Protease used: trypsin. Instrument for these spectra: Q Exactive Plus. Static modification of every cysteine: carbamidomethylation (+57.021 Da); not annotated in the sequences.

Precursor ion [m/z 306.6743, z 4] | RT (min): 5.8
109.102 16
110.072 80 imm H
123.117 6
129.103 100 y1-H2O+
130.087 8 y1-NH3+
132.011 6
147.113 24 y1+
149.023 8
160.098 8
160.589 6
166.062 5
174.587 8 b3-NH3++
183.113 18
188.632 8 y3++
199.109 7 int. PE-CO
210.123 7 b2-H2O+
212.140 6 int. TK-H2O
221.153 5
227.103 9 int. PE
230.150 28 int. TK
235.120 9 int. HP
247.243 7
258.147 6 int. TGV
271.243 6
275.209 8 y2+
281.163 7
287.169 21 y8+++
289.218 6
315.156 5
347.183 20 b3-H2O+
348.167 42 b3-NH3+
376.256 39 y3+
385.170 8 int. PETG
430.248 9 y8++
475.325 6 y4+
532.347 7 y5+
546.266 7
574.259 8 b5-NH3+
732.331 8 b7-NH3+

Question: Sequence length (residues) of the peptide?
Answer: Length: 11 residues.

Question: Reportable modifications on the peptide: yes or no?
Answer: The answer is no.

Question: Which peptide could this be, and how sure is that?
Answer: QVHPETGVTKK
Reliability: 99%
Other possibilities: none

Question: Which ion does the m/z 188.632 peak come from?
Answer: Peak at m/z 188.632, assigned y3++: the last 3 residues (TKK), charge 2+.

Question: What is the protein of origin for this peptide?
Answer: Histone H2B (PF3D7_0714000, Q8IBV7), residues 44 to 54.

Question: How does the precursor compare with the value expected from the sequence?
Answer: The theoretical value, m/z 306.6740, yields a relative error of +0.9 ppm.